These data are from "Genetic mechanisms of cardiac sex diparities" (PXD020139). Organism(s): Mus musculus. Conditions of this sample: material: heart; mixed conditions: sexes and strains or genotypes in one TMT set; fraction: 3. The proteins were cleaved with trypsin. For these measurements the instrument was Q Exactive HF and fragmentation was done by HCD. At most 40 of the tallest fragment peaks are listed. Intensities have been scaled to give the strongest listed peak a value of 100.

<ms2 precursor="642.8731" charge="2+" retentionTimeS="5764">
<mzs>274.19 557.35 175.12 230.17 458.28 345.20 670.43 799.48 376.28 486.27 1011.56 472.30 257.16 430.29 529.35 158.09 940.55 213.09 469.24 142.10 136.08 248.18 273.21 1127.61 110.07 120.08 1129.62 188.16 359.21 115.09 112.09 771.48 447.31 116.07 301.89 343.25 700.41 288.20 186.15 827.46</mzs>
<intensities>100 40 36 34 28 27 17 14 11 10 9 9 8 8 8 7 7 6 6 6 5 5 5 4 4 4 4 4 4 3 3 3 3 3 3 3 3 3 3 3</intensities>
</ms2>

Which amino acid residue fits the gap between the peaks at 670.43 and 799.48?
It works out to 129.05, which fits glutamate (E) (residue mass 129.04).

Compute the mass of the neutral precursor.
That works out to 1283.732 Da: (m/z − 1.00728) × 2.

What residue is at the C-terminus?
Arginine, written R.

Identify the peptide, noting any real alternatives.
(tmt)-DLVIEPDVR
Certainty: 0.99

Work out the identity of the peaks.
274.19 y2 | 557.35 b3 | 175.12 y1 | 230.17 whole tag | 458.28 b2 | 345.20 b1 | 670.43 b4 | 799.48 b5 | 486.27 y4 | 1011.56 b7 | 257.16 y2-NH3 | 430.29 a2 | 529.35 a3 | 158.09 y1-NH3 | 940.55 y8 | 213.09 int. PD | 469.24 y4-NH3 | 112.09 imm. R-NH3 | 771.48 a5 | 827.46 y7

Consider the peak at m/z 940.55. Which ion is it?
m/z 940.55 is labelled y8, which refers to the last 8 residues (LVIEPDVR), charge 1+.